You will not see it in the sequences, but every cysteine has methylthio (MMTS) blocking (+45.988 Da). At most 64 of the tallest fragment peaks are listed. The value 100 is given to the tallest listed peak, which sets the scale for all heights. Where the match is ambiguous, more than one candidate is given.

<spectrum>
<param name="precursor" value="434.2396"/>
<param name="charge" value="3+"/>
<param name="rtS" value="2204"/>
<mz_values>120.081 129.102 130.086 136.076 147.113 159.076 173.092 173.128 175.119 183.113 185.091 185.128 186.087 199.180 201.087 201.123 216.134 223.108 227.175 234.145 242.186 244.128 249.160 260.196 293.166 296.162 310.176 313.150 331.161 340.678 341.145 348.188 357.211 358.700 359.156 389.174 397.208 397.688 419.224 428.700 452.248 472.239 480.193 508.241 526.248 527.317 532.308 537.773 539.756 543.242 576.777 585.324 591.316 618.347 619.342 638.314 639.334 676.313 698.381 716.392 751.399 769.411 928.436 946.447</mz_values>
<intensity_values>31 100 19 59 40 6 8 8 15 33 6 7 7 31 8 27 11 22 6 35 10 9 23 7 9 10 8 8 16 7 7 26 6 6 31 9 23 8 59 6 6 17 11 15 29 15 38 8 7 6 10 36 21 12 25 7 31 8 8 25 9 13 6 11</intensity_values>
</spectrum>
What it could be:
1. LLKDDPSLANSK | 0.99
Explained intensity: 52%; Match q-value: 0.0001; Source protein: non-specific serine/threonine protein kinase (AXG93_2752s1760, A0A176VUW8)
Peak assignments:
129.102: y1-18
419.224: y4
147.113: y1
532.308: y5
585.324: b5
234.145: y2
199.180: a2
359.156: int KDD
348.188: y3
716.392: y7
619.342: y6
130.086: y1-17
472.239: int LKDD
331.161: y3-17
769.411: b7
946.447: y9
216.134: y2-18
293.166: b5^2+
751.399: b7-18
698.381: y7-18
537.773: y10^2+
310.176: y6^2+
227.175: b2
358.700: y7^2+
928.436: y9-18
357.211: int LKD

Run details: The biological material was derived from Marchantia polymorpha. Enzyme used for proteolysis: trypsin. Instrument: Orbitrap Exploris 480, HCD.